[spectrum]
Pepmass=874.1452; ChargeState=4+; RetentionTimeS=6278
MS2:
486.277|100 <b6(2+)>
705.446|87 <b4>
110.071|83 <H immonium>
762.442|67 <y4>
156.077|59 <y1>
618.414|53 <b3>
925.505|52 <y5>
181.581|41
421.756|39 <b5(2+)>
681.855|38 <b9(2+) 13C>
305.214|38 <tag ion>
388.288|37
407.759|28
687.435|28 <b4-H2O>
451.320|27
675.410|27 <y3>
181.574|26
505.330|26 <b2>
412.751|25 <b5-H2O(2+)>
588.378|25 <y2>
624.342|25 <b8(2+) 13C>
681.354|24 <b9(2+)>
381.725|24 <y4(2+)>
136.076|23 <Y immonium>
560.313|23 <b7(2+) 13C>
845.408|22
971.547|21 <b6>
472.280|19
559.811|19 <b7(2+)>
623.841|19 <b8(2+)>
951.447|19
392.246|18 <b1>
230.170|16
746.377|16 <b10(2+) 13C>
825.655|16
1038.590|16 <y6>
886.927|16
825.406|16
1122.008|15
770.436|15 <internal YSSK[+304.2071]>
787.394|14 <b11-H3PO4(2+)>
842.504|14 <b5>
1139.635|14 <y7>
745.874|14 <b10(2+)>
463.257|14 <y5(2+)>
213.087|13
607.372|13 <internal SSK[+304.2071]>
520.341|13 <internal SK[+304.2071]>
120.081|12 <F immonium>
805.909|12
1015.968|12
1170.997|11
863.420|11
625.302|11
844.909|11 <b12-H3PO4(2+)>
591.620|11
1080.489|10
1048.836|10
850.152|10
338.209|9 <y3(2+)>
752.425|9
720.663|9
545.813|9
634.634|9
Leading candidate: [+304.2071]-SLLSHEFQDET[+79.9663]DT[+79.9663]EEETLYSSK[+304.2071]H
Posterior probability: 0.85
Alternative assignments: [+304.2071]-SLLSHEFQDET[+79.9663]DTEEET[+79.9663]LYSSK[+304.2071]H, 0.10
The fragments leave the site open.
Modifications: a TMTpro tag on the N-terminus, phosphorylation on T11, phosphorylation on T13 and a TMTpro tag on K22; Calculated monoisotopic mass: 3492.5508 Da; Precursor mass error: +0.3 ppm; Cleavages seen: 17 of 22; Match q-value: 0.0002; Protein: Carboxypeptidase D (Cpd, O89001); Residues: 1355-1377; Taxon: Mus musculus; Neutral mass: 3492.552 Da; Stretches of unproven order: T11-E16

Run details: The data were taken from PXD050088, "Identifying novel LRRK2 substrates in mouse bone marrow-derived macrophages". The sample derives from Mus musculus. The study asks how the Parkinson's disease-linked LRRK2 G2019S variant, and a kinase-dead D1994A mutant, change LRRK2 substrate phosphorylation in mouse bone marrow-derived macrophages after lysosomal damage. Wild-type and mutant macrophages, untreated or treated with LLOMe, were compared by TMTpro 16-plex proteomics and phosphoproteomics with four replicates per condition. Sample conditions: material: bone marrow-derived macrophages. Peptides were generated by digestion with trypsin. Instrument and fragmentation method: Orbitrap Eclipse, HCD.